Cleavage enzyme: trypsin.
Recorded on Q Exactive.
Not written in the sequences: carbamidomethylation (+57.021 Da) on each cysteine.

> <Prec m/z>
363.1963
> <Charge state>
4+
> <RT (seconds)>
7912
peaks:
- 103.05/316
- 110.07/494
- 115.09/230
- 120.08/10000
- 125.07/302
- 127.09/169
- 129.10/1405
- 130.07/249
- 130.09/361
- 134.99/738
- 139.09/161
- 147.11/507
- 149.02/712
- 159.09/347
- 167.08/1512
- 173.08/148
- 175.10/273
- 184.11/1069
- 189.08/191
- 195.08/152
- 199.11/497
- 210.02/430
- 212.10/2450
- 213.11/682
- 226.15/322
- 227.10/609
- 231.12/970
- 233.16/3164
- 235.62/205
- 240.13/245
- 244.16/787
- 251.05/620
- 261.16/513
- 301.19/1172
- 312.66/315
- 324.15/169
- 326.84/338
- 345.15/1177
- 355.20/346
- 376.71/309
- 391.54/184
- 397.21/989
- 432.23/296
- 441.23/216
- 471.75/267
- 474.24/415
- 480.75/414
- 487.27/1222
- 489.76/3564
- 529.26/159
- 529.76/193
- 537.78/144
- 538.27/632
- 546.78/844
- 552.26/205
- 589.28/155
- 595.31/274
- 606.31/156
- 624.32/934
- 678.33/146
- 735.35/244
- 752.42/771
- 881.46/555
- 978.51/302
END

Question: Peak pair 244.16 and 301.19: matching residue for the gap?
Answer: For a gap of 57.03, the match is glycine (G), with residue mass 57.02.

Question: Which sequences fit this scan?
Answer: FLPNPEKHWGPK
Certainty: secure

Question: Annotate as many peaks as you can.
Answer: {"immonium H": 110.07, "immonium F": 120.08, "y1-H2O+": 129.10, "y1-NH3+": 130.09, "y1+": 147.11, "immonium W": 159.09, "int. PN-CO": 184.11, "int. PE-CO": 199.11, "int. PN": 212.10, "y2-H2O+": 226.15, "int. PE": 227.10, "a2+": 233.16, "y4-NH3++": 235.62, "y2+": 244.16, "b2+": 261.16, "y3+": 301.19, "y5++": 312.66, "int. HW": 324.15, "y8+++": 326.84, "int. PEK": 355.20, "y6++": 376.71, "y10+++": 397.21, "y7-H2O++": 432.23, "y7++": 441.23, "y8-H2O++": 480.75, "y4+": 487.27, "y8++": 489.76, "y9-H2O++": 537.78, "y9-NH3++": 538.27, "y9++": 546.78, "y10++": 595.31, "y5+": 624.32, "int. PEKHW": 678.33, "int. PEKHWG": 735.35, "y6+": 752.42, "y7+": 881.46, "y8+": 978.51}